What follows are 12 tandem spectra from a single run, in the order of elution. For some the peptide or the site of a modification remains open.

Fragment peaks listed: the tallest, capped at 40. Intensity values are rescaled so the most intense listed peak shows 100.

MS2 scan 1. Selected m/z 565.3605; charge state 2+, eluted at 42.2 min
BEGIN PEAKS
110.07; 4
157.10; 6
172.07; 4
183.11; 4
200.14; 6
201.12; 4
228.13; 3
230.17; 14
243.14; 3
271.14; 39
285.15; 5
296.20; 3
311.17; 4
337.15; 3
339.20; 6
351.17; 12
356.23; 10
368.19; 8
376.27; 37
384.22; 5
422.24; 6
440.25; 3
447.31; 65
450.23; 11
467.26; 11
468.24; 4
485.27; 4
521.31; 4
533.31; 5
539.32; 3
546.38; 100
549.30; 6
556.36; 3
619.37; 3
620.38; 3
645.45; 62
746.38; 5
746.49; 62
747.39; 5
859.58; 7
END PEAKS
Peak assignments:
y1: 376.27
y2: 447.31
y3: 546.38
y4: 645.45
y5: 746.49
y6: 859.58
b2: 157.10
b3: 271.14
b4: 384.22
b5: 485.27
b5-H2O: 467.26
b5-NH3: 468.24
a3: 243.14
a4: 356.23
precursor-H2O(2+): 556.36
GN internal: 172.07
TV-H2O internal: 183.11
NL-CO internal: 200.14
TV internal: 201.12
NL internal: 228.13
GNL internal: 285.15
whole tag: 230.17
Rank 1: VGNLTVVAK[TMT6plex] (99%)
PTMs: a TMT 6/10/11-plex tag on K9
Protein: Aspartate aminotransferase (GOT1, A0ABI7YEG4)
Residues: 268-276
Neutral mass: 1128.706 Da
Stretches of unproven order: V1-G2

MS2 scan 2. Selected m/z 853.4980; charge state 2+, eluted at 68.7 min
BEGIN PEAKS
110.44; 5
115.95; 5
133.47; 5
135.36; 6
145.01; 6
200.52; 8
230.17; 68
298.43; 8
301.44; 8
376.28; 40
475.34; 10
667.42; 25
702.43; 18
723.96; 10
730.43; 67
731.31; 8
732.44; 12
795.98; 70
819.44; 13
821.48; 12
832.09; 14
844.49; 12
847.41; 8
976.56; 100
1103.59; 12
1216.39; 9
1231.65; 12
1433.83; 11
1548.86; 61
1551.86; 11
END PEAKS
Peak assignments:
y1: 376.28
y2: 475.34
y4: 732.44
y6: 976.56
y7(2+): 667.42
y8(2+): 723.96
y10(2+): 795.98
b5: 730.43
b8: 1103.59
b9: 1231.65
a5: 702.43
precursor-H2O(2+): 844.49
whole tag: 230.17
Rank 1: DSGLK[TMT6plex]PFEQVK[TMT6plex] (99%)
PTMs: a TMT 6/10/11-plex tag on K5 and a TMT 6/10/11-plex tag on K11
Protein: Long-chain-fatty-acid--CoA ligase (ACSL1, A0ABI7X0R7)
Residues: 670-680
Neutral mass: 1704.981 Da
Stretches of unproven order: S2-G3, P6-F7

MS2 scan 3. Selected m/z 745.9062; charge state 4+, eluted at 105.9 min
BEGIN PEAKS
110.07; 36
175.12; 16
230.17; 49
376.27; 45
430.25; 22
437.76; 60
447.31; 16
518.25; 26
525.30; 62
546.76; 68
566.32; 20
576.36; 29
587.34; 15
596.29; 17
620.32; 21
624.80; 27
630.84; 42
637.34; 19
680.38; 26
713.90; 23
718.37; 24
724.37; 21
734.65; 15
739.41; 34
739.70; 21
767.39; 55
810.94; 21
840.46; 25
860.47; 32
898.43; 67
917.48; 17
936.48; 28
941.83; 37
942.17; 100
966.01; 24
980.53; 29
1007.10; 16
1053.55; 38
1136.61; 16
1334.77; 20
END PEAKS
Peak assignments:
y1: 175.12
y7(2+): 525.30
y13(2+): 810.94
y14(2+): 860.47
y18(2+): 1053.55
b4(2+): 437.76
b7(2+): 566.32
b8(2+): 630.84
b9(2+): 680.38
b15(2+): 966.01
whole tag: 230.17
Rank 1: [TMT6plex]-GDK[TMT6plex]DGSLEVTGQLGDVMK[TMT6plex]ESAR selected as M+1 (90%)
PTMs: a TMT 6/10/11-plex tag on the N-terminus, a TMT 6/10/11-plex tag on K3 and a TMT 6/10/11-plex tag on K18
Protein: Lon protease homolog, mitochondrial (LONP1, A0ABI7ZML1)
Residues: 795-816
Neutral mass: 2979.596 Da (M+1 peak)
Stretches of unproven order: G1-D4, G5-L7, T10-D15, V16-A21

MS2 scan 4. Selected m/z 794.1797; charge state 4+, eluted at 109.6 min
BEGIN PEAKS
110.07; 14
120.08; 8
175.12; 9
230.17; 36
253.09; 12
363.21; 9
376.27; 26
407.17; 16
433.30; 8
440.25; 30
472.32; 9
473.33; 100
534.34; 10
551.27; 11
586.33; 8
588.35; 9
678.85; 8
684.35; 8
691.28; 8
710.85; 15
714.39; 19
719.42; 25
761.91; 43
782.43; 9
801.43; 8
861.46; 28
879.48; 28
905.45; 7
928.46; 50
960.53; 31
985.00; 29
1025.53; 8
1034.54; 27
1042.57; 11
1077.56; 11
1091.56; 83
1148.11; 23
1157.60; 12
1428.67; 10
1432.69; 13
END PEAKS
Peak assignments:
y1: 376.27
y2: 473.33
y3: 588.35
y4(2+): 363.21
y5: 782.43
y6: 879.48
y6(2+): 440.25
b6: 801.43
b8: 1042.57
b9: 1157.60
b15(2+): 928.46
b16(2+): 985.00
b17(2+): 1034.54
b18(2+): 1091.56
b19(2+): 1148.11
b5-H2O: 684.35
HD internal: 253.09
PGHD internal: 407.17
imm H: 110.07
whole tag: 230.17
Rank 1: [TMT6plex]-QGAESVLQN[Deamidated]GLRQEDLVNIPGHDPK[TMT6plex] (98%)
PTMs: a TMT 6/10/11-plex tag on the N-terminus, deamidation on N9 and a TMT 6/10/11-plex tag on K25
Protein: Solute carrier family 5 member 12 (SLC5A12, A0ABI7XJU8)
Residues: 580-604
Neutral mass: 3172.690 Da
Stretches of unproven order: Q1-V6, L7-Q8, G10-D15

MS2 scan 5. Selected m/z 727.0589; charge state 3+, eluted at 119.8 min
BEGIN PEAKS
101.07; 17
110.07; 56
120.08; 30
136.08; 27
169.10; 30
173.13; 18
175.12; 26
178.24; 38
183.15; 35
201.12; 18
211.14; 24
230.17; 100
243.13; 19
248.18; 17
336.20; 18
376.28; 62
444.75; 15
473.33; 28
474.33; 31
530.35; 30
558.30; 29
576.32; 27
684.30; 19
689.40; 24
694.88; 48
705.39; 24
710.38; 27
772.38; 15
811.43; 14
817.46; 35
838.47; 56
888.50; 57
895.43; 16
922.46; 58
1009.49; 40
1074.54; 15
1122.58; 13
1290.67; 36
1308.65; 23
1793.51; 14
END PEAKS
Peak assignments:
y1: 175.12
y6: 710.38
y8: 922.46
y9: 1009.49
y10: 1122.58
y12: 1290.67
b4: 576.32
b5: 689.40
b6: 817.46
b7: 888.50
b4-H2O: 558.30
imm Q: 101.07
imm Y: 136.08
whole tag: 230.17
Rank 1: [TMT6plex]-TASSLQAPALSPDSLYTAR selected as M+1 (99%)
PTMs: a TMT 6/10/11-plex tag on the N-terminus
Protein: Afadin, adherens junction formation factor (AFDN, A0ABI7ZT48)
Residues: 1658-1676
Neutral mass: 2178.155 Da (M+1 peak)
Stretches of unproven order: T1-S4, P8-A9, P12-D13, S14-A18

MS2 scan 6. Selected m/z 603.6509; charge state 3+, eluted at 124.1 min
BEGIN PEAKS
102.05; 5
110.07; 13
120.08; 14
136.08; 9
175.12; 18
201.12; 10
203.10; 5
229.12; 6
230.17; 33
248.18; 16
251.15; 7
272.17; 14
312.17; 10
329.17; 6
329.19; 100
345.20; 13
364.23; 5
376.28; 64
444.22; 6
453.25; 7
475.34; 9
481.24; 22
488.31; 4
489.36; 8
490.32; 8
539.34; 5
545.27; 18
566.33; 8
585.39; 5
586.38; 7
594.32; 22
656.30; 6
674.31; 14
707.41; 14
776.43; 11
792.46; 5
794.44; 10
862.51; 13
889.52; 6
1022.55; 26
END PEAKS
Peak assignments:
y1: 175.12
y3: 329.19
y4: 444.22
y5: 545.27
y6: 674.31
b4: 481.24
b5: 594.32
b6: 707.41
b7: 794.44
b9: 1022.55
y3-NH3: 312.17
y6-H2O: 656.30
b7-H2O: 776.43
b8-H2O: 889.52
a2: 203.10
a4: 453.25
a5: 566.33
LS internal: 201.12
LD internal: 229.12
LH internal: 251.15
LHI internal: 364.23
imm E: 102.05
imm H: 110.07
Rank 1: TELHILSLDLETDPGR (99%)
PTMs: none
Neutral mass: 1807.931 Da
Stretches of unproven order: T1-H4, L8-D9, P14-G15

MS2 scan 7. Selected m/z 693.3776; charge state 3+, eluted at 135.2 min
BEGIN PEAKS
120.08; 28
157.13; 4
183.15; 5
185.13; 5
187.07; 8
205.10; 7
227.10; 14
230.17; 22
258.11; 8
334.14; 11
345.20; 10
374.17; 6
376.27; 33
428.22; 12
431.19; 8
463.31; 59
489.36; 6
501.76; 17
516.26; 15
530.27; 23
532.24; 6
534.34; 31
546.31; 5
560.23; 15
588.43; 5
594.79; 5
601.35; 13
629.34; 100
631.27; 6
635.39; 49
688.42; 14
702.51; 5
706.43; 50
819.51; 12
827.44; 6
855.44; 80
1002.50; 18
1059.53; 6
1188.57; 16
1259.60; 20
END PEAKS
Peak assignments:
y1: 376.27
y2: 463.31
y3: 534.34
y4: 635.39
y5: 706.43
y6: 819.51
b1: 345.20
b3: 516.26
b4: 629.34
b6: 855.44
b7: 1002.50
b8: 1059.53
b9: 1188.57
b10: 1259.60
y5-H2O: 688.42
a4: 601.35
a6: 827.44
AI-CO internal: 157.13
AI internal: 185.13
GE internal: 187.07
FG internal: 205.10
PE internal: 227.10
GEA internal: 258.11
EFG internal: 334.14
PEF internal: 374.17
PEFG internal: 431.19
PEFGE internal: 560.23
PEFGEA internal: 631.27
imm F: 120.08
whole tag: 230.17
Rank 1: [TMT6plex]-N[Deamidated]GNLPEFGEAIATASK[TMT6plex] (98%)
PTMs: a TMT 6/10/11-plex tag on the N-terminus, deamidation on N1 and a TMT 6/10/11-plex tag on K16
Protein: Talin 1 (TLN1, A0ABI7X3Y4)
Residues: 1433-1448
Neutral mass: 2077.111 Da
Stretches of unproven order: G2-N3, P5-E6

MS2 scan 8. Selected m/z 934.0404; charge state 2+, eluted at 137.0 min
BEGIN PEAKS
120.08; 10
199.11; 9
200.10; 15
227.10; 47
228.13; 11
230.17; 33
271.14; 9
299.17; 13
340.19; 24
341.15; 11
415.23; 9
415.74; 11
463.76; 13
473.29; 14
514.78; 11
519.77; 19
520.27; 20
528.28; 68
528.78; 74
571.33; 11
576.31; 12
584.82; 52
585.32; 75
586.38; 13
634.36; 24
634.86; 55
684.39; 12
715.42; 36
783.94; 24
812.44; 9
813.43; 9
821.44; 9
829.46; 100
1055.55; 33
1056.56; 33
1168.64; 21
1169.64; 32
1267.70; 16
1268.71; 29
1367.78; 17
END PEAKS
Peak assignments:
b2: 473.29
b3: 586.38
b4: 715.42
b5: 829.46
b7: 1055.55
b7(2+): 528.28
b8: 1168.64
b8(2+): 584.82
b9: 1267.70
b9(2+): 634.36
b5-NH3: 812.44
b7-NH3(2+): 519.77
b8-NH3(2+): 576.31
QAA internal: 271.14
VQA internal: 299.17
PEI internal: 340.19
ENP internal: 341.15
whole tag: 230.17
b7-NH3(2+) iso1: 520.27
b7(2+) iso1: 528.78
b5-NH3 iso1: 813.43
b7 iso1: 1056.56
Rank 1: [TMT6plex]-KDIENPEIVVQAAVL (65%) or K[TMT6plex]DIENPEIVVQAAVL (25%)
Protein: Pyridoxal kinase (PDXK, A0ABI7XNQ4)
Residues: 298-312
Neutral mass: 1866.066 Da

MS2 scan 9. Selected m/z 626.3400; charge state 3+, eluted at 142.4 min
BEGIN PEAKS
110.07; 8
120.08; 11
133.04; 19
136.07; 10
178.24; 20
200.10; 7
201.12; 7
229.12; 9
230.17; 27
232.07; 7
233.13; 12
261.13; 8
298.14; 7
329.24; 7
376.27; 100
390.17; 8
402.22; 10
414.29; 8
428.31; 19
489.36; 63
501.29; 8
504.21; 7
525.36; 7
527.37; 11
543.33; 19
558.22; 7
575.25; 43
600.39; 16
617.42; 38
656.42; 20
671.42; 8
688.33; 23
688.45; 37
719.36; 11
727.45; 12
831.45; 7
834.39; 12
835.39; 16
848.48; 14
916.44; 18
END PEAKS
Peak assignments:
y1: 376.27
y2: 489.36
y3: 617.42
y4: 688.45
y5: 848.48
b2: 261.13
b3: 390.17
b4: 504.21
b5: 575.25
b6: 688.33
b8: 916.44
y3-NH3: 600.39
y4-NH3: 671.42
y5-NH3: 831.45
b5-NH3: 558.22
a2: 233.13
AQ internal: 200.10
LD-CO internal: 201.12
LD internal: 229.12
C[Carbamidomethyl]A internal: 232.07
imm C(cam): 133.04
whole tag: 230.17
Rank 1: M[Oxidation]IENAILDLC[Carbamidomethyl]AQLK[TMT6plex] (99%)
PTMs: oxidation on M1, carbamidomethylation on C10 and a TMT 6/10/11-plex tag on K14
Protein: Acyl-coenzyme A oxidase (ACOX3, A0ABI7Z2U2)
Residues: 621-634
Neutral mass: 1875.998 Da
Stretches of unproven order: M1-I2, L7-D8

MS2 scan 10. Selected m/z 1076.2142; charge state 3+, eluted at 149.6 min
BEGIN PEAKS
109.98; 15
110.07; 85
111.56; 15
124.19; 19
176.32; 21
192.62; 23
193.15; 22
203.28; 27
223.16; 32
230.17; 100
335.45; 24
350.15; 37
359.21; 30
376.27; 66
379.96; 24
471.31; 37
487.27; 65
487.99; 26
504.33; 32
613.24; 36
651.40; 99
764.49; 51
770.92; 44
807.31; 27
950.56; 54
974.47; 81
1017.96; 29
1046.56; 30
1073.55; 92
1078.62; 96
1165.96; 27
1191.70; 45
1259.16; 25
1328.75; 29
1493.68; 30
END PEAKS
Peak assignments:
y1: 376.27
y2: 504.33
y3: 651.40
y4: 764.49
y5: 950.56
y6: 1078.62
y7: 1191.70
y8: 1328.75
y10(2+): 770.92
b1: 359.21
b2: 487.27
b7: 974.47
b8: 1073.55
b17(2+): 1017.96
PDH internal: 350.15
PLDGDD internal: 613.24
imm H: 110.07
whole tag: 230.17
Rank 1: [TMT6plex]-EQPFGEGVPLDGDDPDHIQWIFQK[TMT6plex] selected as M+1 (99%)
PTMs: a TMT 6/10/11-plex tag on the N-terminus and a TMT 6/10/11-plex tag on K24
Protein: NEDD8-activating enzyme E1 catalytic subunit (UBA3, A0ABI7W578)
Residues: 261-284
Neutral mass: 3225.621 Da (M+1 peak)
Stretches of unproven order: P3-G7, P9-D14, P15-D16

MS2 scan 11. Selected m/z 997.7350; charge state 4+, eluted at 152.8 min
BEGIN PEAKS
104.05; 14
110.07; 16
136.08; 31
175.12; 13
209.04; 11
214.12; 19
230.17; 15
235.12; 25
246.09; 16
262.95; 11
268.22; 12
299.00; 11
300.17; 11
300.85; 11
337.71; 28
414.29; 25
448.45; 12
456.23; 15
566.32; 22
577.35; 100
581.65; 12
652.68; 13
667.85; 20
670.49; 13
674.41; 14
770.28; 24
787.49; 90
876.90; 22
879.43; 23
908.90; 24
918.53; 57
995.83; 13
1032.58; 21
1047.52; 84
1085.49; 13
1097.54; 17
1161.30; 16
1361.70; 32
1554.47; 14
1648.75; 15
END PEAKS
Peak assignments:
y1: 175.12
y8: 879.43
y10: 1047.52
y17(2+): 908.90
b2: 414.29
b3: 577.35
b4: 674.41
b5: 787.49
b6: 918.53
b7: 1032.58
b10: 1361.70
y17-CH4SO(2+): 876.90
y30-NH3(2+): 1648.75
NV internal: 214.12
PH internal: 235.12
MN internal: 246.09
PLMN internal: 456.23
imm M: 104.05
imm H: 110.07
imm Y: 136.08
whole tag: 230.17
Rank 1: [TMT6plex]-ALYPLMNVDDLYGTLYVPHDGTM[Oxidation]DPAGTC[Carbamidomethyl]TALTR selected as M+1 (90%)
PTMs: a TMT 6/10/11-plex tag on the N-terminus, oxidation on M23 and carbamidomethylation on C29
Protein: Sarcosine dehydrogenase (SARDH, A0ABI7VTS0)
Residues: 259-292
Neutral mass: 3986.911 Da (M+1 peak)
Stretches of unproven order: A1-L2, V8-D10, L11-V17, P18-D24, P25-A26, G27-T33

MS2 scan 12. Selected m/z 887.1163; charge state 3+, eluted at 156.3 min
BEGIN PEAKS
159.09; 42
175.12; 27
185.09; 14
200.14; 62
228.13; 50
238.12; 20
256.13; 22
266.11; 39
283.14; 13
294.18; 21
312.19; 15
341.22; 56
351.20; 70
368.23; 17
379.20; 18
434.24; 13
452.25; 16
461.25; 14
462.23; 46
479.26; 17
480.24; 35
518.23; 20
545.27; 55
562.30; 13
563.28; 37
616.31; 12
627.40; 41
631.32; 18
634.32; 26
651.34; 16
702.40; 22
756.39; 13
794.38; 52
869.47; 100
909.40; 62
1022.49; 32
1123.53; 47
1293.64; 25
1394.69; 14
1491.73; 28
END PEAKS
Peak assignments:
y1: 175.12
y4: 518.23
y5: 631.32
y6: 794.38
y7: 909.40
y8: 1022.49
y9: 1123.53
y11: 1293.64
y12: 1394.69
y13: 1491.73
b2: 228.13
b3: 341.22
a2: 200.14
PTG-H2O internal: 238.12
PTG internal: 256.13
imm W: 159.09
Rank 1: NILVQEDLGWPTGLTIDYLNNDR (99%)
PTMs: none
Protein: EGF-like domain-containing protein (LRP2, A0ABI8A380)
Residues: 4219-4241
Neutral mass: 2658.327 Da
Stretches of unproven order: N1-I2, V4-W10, G13-L14, N20-D22

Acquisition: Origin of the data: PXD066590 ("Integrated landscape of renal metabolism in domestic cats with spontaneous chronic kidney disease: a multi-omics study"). The biological material was derived from Felis catus. Conditions of this sample: material: kidney cortex. The protease here was trypsin. The mass spectrometer used for acquisition was Orbitrap Fusion Lumos.